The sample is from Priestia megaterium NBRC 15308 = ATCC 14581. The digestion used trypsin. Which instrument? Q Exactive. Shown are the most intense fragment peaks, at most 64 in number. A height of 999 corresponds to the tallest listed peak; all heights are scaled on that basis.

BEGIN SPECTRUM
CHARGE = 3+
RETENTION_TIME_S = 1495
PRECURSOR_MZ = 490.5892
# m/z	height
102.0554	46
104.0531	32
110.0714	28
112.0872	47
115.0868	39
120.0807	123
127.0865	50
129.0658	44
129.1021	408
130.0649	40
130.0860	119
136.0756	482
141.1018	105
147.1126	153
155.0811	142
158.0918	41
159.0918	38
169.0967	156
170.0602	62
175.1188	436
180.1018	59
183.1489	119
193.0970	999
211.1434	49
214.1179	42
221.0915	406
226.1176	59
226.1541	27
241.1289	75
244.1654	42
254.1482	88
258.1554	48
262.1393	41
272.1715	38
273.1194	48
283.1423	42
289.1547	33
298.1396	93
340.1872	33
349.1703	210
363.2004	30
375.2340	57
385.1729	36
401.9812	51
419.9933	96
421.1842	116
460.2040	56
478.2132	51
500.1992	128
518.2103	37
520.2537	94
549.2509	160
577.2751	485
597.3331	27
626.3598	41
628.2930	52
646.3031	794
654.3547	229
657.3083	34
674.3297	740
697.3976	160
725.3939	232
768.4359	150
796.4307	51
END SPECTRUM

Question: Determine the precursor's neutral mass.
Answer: It is 1468.746 Da, since (m/z − 1.00728) × 3 gives that value.

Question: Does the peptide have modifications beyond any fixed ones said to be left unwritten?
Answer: Modifications to report: none.

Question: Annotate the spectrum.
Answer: y1 +R = 175.12 | y3 +MD = 421.18 | y4 +V = 520.25 | y5 +G = 577.28 | y6 +P = 674.33 | b2 +TR = 258.16 | b5 +PIE = 597.33 | b6 +G = 654.35 | b7 +A = 725.39 | b7(2+) = 363.20 | b8 +A = 796.43 | y1-NH3 = 158.09 | y2-NH3 = 273.12 | y6-NH3 = 657.31 | b2-NH3 = 241.13 | a6 = 626.36 | a7 = 697.40 | a8 = 768.44 | APG internal = 226.12 | PGV internal = 254.15 | PIE internal = 340.19 | immonium E = 102.06 | immonium M = 104.05 | immonium R-NH3 = 112.09

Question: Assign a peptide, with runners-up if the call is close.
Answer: TRPIEGAAPGVMDR
ID confidence: almost certain, 99%
Close rivals: -
Probably mixed in: GYLPAESDK (2+, m/z 490.24): y1 = 147.11 | b2 = 221.09 | y2 = 262.14 | y3 = 349.17 | y4 = 478.21 | y5 = 549.25 | y6 = 646.30